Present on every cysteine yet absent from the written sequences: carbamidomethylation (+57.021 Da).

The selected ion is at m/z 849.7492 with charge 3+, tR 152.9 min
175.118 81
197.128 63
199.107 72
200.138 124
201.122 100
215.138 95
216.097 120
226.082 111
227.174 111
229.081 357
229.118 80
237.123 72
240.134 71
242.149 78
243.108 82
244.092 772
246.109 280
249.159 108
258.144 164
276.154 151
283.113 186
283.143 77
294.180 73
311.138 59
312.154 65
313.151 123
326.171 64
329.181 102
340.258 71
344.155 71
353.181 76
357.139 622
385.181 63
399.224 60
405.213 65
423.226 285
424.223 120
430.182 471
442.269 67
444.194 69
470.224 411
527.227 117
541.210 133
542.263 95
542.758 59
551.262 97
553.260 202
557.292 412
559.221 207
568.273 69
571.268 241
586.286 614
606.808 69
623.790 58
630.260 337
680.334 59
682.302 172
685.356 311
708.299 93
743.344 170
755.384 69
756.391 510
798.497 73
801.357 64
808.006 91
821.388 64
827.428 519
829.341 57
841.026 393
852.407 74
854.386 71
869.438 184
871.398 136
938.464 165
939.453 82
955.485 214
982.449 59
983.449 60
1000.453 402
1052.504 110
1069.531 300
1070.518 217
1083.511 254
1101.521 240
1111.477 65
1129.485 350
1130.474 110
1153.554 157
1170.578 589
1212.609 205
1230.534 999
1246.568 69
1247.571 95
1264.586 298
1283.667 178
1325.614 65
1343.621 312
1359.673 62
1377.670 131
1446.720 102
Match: AKELDPTNMTYITNQAAVYFEK
Confidence: 99%
Elemental formula: C114H175N27O37S | Share of listed intensity explained: 47% | Bonds covered: 17 of 21 | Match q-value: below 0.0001 | Measured neutral mass: 2546.226 Da | Order not shown by the fragments: A1-K2, P6-T7, M9-T10, E21-K22
Marked peaks: internal IT-H2O at 197.13, internal PT at 199.11, b2 at 200.14, internal LD-CO at 201.12, internal IT at 215.14, internal TN at 216.10, internal LD at 229.12, internal AAV at 242.15, internal NQ at 243.11, y2-H2O at 258.14, y2 at 276.15, internal YF-CO at 283.14, internal YF at 311.14, b3-NH3 at 312.15, internal PTN at 313.15, internal LDP at 326.17, b3 at 329.18, internal TNQ at 344.16, internal NQAA at 385.18, y3-H2O at 405.21, y3 at 423.23, b4 at 442.27, internal PTNM at 444.19, b10-H2O^2 at 542.26, b10-NH3^2 at 542.76, b10^2 at 551.26, b5 at 557.29, y4-H2O at 568.27, y4 at 586.29, b11-H2O^2 at 623.79, b12-H2O^2 at 680.33, y5 at 685.36, internal PTNMTY at 708.30, b7 at 755.38, y6 at 756.39, y7 at 827.43, b8-NH3 at 852.41, b8 at 869.44, y8-NH3 at 938.46, y8 at 955.49, b9-NH3 at 983.45, y9-NH3 at 1052.50, y9 at 1069.53, b10-H2O at 1083.51, b10 at 1101.52, y10-NH3 at 1153.55, y10 at 1170.58, b11-H2O at 1246.57, b11-NH3 at 1247.57, b11 at 1264.59, y11 at 1283.67, b12-H2O at 1359.67, b12 at 1377.67, y12 at 1446.72

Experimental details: Organisms in this study: Macaca mulatta and Rattus norvegicus. Cleavage enzyme: trypsin. The peptides were measured on Q Exactive.